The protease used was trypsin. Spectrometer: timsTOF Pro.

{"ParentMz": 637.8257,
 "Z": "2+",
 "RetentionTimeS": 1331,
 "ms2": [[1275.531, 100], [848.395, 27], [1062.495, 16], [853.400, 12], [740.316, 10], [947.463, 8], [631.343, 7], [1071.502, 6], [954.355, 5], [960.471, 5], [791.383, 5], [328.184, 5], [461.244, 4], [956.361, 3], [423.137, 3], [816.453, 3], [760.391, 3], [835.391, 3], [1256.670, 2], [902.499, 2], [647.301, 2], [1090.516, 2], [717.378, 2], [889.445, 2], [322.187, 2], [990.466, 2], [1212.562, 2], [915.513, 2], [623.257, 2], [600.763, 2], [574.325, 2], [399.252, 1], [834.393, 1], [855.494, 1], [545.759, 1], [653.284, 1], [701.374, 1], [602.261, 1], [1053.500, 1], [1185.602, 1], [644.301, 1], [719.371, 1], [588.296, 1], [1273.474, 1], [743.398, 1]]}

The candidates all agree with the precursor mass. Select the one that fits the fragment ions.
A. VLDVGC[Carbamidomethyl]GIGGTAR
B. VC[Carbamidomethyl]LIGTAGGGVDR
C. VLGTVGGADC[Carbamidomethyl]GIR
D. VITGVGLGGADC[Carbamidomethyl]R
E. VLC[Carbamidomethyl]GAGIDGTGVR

VLDVGC[Carbamidomethyl]GIGGTAR (A). Matches among the b and y ions: 10 for A, 1 for B, 2 for C, 2 for D and 3 for E.

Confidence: 99%
Peak identities: b(3) = 328.184; y(5) = 461.244; y(6) = 574.325; y(12)++ = 588.296; y(7) = 631.343; b(6) = 644.301; y(8) = 791.383; y(9) = 848.395; y(10) = 947.463; y(11) = 1062.495